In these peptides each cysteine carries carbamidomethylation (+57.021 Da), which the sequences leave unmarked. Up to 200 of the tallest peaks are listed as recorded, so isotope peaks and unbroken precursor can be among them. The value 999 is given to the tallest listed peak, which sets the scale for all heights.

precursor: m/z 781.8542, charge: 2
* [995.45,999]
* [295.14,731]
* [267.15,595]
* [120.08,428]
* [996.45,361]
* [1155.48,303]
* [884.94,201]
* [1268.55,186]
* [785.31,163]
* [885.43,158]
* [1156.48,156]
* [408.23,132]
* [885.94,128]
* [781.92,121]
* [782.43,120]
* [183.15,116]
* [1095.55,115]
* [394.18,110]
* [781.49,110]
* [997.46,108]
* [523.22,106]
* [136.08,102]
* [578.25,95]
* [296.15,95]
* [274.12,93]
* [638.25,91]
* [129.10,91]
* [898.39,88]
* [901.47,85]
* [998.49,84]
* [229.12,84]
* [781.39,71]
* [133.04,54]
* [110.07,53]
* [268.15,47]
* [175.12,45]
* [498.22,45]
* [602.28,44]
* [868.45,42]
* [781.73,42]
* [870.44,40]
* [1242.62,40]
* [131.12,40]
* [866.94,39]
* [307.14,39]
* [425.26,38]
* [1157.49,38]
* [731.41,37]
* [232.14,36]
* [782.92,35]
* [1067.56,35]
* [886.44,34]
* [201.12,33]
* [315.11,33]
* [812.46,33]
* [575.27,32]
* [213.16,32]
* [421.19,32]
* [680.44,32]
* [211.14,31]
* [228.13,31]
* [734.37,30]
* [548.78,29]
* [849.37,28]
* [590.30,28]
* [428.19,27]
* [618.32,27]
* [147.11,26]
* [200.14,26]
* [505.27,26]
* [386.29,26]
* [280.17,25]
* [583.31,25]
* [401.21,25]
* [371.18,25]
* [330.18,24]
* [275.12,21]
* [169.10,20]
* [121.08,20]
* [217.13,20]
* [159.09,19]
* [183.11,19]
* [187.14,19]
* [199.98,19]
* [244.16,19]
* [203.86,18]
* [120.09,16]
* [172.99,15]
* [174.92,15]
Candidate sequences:
1. FFLCPLFDESCK, 99%
Molecular formula: C72H103N15O20S2
Calculated mass: 1561.6945 Da
Share of listed intensity explained: 65%
Bond coverage: 10 of 11
Protein's organism: Homo sapiens
Precursor neutral mass: 1561.694 Da
Order taken from the database: none
Peak annotations: 120.08 Imm-F; 121.08 Imm-F isotope; 129.10 y1-18; 133.04 Imm-C(cam); 147.11 y1; 183.15 internal PL-28; 211.14 internal PL; 267.15 a2; 268.15 a2 isotope; 274.12 internal LC; 275.12 internal LC isotope; 295.14 b2; 296.15 b2 isotope; 307.14 y2; 394.18 y3; 408.23 b3; 421.19 internal FLC; 523.22 y4; 578.25 y9(2+); 602.28 internal PLFDE; 638.25 y5; 785.31 y6; 898.39 y7; 995.45 y8; 996.45 y8 isotope; 1155.48 y9; 1156.48 y9 isotope; 1157.49 y9 2nd isotope; 1268.55 y10

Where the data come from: Biological source: Homo sapiens. The sample: run type: fraction series; strain: Hep3B; material: cells; health: hepatocellular carcinoma; method: Q Exactive, data-dependent LC-MS/MS; fraction: fraction 18. Peptides were fragmented with HCD.